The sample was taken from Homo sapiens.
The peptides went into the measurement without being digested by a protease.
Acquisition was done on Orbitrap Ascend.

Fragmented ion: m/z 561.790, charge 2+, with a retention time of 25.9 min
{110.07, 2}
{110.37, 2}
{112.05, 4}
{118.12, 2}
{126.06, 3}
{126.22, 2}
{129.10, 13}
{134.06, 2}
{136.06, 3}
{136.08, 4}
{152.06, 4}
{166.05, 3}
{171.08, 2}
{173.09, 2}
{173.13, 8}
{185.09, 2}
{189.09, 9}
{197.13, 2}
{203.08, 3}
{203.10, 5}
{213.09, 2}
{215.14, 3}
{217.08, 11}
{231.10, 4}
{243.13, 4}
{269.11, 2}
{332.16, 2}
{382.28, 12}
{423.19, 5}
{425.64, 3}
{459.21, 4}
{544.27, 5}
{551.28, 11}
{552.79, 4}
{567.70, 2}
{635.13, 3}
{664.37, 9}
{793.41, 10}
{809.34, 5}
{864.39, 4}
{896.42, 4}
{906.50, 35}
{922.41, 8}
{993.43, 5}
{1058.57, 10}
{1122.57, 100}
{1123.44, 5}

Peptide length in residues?
The peptide has 9 residues.

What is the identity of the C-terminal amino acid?
Methionine, M.

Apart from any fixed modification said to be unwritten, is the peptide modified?
Yes. Modification entry: oxidation on M9.

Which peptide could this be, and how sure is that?
#1 SEELIKKEM[Oxidation], firm

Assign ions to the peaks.
mz,ion
1122.57,p
906.50,y7
551.28,y4
217.08,b2
664.37,y5
189.09,a2
423.19,y3
231.10,y2-CH4SO
459.21,b4
552.79,p-H2O(2+)
166.05,y1

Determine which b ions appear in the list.
b2 and b4.